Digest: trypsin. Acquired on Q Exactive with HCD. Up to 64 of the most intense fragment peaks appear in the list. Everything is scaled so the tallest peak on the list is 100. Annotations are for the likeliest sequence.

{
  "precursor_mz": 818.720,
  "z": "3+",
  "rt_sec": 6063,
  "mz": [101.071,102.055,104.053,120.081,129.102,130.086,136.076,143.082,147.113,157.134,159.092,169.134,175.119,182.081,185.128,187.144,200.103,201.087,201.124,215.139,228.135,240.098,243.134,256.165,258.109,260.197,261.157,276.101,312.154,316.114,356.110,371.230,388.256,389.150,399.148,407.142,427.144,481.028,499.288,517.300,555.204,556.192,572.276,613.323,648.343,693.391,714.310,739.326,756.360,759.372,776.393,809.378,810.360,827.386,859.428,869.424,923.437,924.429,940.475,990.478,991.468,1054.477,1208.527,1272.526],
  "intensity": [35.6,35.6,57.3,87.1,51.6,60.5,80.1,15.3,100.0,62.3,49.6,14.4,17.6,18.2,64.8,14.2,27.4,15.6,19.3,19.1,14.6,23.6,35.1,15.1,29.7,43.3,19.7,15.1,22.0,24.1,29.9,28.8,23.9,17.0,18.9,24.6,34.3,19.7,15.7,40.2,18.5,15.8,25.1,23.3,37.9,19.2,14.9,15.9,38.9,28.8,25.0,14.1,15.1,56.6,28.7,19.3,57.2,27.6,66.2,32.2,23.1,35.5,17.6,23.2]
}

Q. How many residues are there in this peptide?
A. The peptide is 21 residues long.

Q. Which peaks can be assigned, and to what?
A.
* 147.113 = y1 +K
* 260.197 = y2 +I
* 388.256 = y3 +Q
* 517.300 = y4 +E
* 648.343 = y5 +M
* 776.393 = y6 +Q
* 923.437 = y7 +M(+15.99)
* 1054.477 = y8 +M
* 1272.526 = y10 +SM
* 185.128 = b2 +AL
* 256.165 = b3 +A
* 756.360 = b7
* 827.386 = b8 +A
* 940.475 = b9 +L
* 129.102 = y1-H2O
* 130.086 = y1-NH3
* 371.230 = y3-NH3
* 499.288 = y4-H2O
* 759.372 = y6-NH3
* 990.478 = y8-CH4SO
* 739.326 = b7-NH3
* 809.378 = b8-H2O
* 810.360 = b8-NH3
* 157.134 = a2
* 200.103 = internal AQ
* 215.139 = internal LE-CO
* 240.098 = internal QE-H2O
* 243.134 = internal LE
* 258.109 = internal QE
* 276.101 = internal M(+15.99)Q
* 316.114 = internal EDA
* 389.150 = internal QME
* 407.142 = internal MM(+15.99)Q
* 101.071 = Q immonium
* 102.055 = E immonium
* 104.053 = M immonium

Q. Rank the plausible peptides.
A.
1. ALAQQEDALLESMMM(+15.99)QMEQIK [95%]

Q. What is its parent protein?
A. Kinesin-like protein Klp61F (Klp61F, P46863), residues 717 to 737.

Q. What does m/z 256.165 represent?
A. m/z 256.165 is b3: the first 3 residues (ALA), charge 1+.

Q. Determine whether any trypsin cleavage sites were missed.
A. Zero missed sites.